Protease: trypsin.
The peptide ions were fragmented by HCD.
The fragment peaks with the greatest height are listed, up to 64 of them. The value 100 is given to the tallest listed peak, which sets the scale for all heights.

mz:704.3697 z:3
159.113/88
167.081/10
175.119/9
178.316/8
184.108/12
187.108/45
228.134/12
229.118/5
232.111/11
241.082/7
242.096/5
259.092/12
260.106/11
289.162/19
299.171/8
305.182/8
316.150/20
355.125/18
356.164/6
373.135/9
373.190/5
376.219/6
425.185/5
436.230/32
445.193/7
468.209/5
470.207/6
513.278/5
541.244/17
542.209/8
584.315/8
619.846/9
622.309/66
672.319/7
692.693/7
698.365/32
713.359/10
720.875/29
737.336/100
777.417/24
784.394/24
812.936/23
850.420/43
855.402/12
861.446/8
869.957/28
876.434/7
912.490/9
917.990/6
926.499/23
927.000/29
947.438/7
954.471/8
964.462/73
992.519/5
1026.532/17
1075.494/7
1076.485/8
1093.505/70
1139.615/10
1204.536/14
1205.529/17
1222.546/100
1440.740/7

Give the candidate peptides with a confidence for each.
QMLNALSDVLNKAEAHASAK (prob. 0.99)

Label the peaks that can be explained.
232.111 a_2, 242.096 b_2-H2O, 260.106 b_2, 299.171 internal LNA, 305.182 y_3, 356.164 b_3-NH3, 373.190 b_3, 376.219 y_4, 470.207 b_4-NH3, 513.278 y_5, 541.244 b_5-NH3, 584.315 y_6, 619.846 y_12^2+, 698.365 precursor-H2O^3+, 713.359 y_7, 720.875 y_14^2+, 777.417 y_15^2+, 784.394 y_8, 812.936 y_16^2+, 855.402 b_8-H2O, 861.446 y_17-NH3^2+, 869.957 y_17^2+, 912.490 y_9, 917.990 y_18-NH3^2+, 926.499 y_18^2+, 927.000 y_18^2+ M+1, 954.471 b_9-H2O, 1026.532 y_10, 1139.615 y_11, 1440.740 y_14
Probable second peptide in the scan: SVEENLDWFNR, charge 2, m/z 704.83; its peaks: 175.119 y_1, 187.108 b_2, 289.162 y_2, 316.150 b_3, 436.230 y_3, 445.193 b_4, 622.309 y_4, 672.319 b_6, 737.336 y_5, 850.420 y_6, 964.462 y_7, 1093.505 y_8, 1222.546 y_9